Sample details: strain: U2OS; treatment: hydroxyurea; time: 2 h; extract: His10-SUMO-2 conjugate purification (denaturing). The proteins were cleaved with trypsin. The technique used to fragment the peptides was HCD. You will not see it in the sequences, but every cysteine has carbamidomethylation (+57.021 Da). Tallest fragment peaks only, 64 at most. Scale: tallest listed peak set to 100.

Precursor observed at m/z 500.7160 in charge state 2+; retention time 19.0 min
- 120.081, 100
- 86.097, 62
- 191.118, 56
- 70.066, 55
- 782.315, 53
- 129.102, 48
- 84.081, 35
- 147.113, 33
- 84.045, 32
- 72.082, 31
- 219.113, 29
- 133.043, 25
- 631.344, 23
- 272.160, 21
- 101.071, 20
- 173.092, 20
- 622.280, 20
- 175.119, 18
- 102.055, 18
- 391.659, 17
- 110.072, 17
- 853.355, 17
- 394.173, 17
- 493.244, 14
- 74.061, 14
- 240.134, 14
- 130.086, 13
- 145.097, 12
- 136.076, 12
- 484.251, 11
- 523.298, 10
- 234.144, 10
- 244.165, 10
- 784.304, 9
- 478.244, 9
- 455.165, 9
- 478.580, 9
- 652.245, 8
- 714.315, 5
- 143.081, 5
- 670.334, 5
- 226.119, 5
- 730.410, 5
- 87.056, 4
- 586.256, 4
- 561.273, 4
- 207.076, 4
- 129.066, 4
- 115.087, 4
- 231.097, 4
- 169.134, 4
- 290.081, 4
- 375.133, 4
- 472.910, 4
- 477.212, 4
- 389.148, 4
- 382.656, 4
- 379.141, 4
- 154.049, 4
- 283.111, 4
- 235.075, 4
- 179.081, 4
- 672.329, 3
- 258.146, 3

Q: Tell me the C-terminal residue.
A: K (lysine).

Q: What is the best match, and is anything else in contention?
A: FACEVCSK
Confidence: 99%

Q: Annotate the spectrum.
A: V immonium (72.08), E-H2O immonium (84.05), K-NH3 immonium (84.08), E immonium (102.06), F immonium (120.08), y1-H2O (129.10), y1-NH3 (130.09), C(cam) immonium (133.04), y1 (147.11), a2 (191.12), b2 (219.11), y2 (234.14), CE internal (290.08), b3 (379.14), y6-H2O(2+) (382.66), CEV internal (389.15), y6(2+) (391.66), y3 (394.17), y4 (493.24), y5 (622.28), y6 (782.32), y7 (853.36)

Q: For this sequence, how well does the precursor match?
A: That is an error of +2.1 ppm, since the calculated m/z is 500.7150.

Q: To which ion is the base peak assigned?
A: The identity of the m/z 120.081 peak is F immonium: the immonium ion of phenylalanine.

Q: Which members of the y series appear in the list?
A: y1, y2, y3, y4, y5, y6 and y7.